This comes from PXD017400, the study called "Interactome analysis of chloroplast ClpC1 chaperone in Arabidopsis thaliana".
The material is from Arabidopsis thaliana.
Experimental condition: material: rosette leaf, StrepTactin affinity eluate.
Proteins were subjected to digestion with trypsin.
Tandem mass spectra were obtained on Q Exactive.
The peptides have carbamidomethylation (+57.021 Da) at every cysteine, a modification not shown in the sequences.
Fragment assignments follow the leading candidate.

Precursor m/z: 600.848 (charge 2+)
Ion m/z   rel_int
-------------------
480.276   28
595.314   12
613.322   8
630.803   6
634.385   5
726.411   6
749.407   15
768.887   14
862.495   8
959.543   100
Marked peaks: y6 = 634.39; y7 +D = 749.41; y8 +L = 862.50; y9 +P = 959.54; y9²⁺ = 480.28; int. PLDTSV = 613.32
Possible identities: {"IQPLDTSVISK": "90%"}
Mods: none | Chemical formula: C53H93N13O18 | Calculated mass: 1199.6762 Da | Cleavages seen: 4 of 10 | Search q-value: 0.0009